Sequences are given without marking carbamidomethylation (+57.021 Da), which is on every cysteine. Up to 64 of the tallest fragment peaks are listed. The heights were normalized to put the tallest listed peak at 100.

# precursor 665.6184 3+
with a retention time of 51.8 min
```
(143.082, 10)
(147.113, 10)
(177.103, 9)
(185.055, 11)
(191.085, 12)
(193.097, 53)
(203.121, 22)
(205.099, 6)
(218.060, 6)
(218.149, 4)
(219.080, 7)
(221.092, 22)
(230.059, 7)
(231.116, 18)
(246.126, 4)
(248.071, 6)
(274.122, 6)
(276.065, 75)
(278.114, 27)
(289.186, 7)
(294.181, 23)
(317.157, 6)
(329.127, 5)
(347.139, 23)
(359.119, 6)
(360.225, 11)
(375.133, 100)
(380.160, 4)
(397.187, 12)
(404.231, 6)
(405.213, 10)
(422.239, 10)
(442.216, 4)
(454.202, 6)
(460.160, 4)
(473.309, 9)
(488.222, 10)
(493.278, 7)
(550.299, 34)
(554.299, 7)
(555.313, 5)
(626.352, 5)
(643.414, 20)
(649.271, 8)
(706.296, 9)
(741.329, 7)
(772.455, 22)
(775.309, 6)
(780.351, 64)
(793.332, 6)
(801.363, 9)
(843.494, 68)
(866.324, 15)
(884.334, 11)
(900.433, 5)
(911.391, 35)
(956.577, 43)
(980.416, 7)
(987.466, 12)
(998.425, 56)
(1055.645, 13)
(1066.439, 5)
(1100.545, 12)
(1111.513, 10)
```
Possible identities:
1. GYGFGGGAGCLSMDDGAQFK (confidence 0.99)
Modified residues: only the fixed ones
Molecular formula: C85H123N23O29S2
Monoisotopic mass: 1993.8298 Da
Mass error: +1.8 ppm
Matched intensity: 40%
Bond coverage: 11 of 19
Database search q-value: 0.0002
Protein match: LIM zinc-binding domain-containing protein (PSYICH_LOCUS7590, A0A9P0CQ77)
Taxon: Psylliodes chrysocephalus
Order not fixed by the main ion series: G1-Y2, F4-C10
Annotation: y1 at 147.113; a2 at 193.097; b2 at 221.092; b3 at 278.114; y2 at 294.181; internal-DDGA at 359.119; y3-H2O at 404.231; y3-NH3 at 405.213; y3 at 422.239; y4 at 493.278; y5 at 550.299; b8-H2O at 649.271; b9-H2O at 706.296; y7 at 780.351; b10-H2O at 866.324; b10 at 884.334; y8 at 911.391; y9-H2O at 980.416; y9 at 998.425; b12-H2O at 1066.439; y10 at 1111.513
Further peaks fit a co-eluting peptide: CDVIAEGIIAAAK, 2+, precursor 665.86. Ions: y2 at 218.149; b2 at 276.065; y3 at 289.186; y4 at 360.225; b3 at 375.133; y5 at 473.309; y7 at 643.414; y8 at 772.455; y9 at 843.494; y10 at 956.577; y11 at 1055.645

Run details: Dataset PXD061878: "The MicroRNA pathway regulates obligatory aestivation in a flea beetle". Origin (species): Psylliodes chrysocephalus. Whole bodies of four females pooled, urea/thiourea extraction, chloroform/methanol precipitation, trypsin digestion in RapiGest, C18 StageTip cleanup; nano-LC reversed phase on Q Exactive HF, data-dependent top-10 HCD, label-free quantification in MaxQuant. Peptides were produced with trypsin as the protease. Ion dissociation was performed by HCD.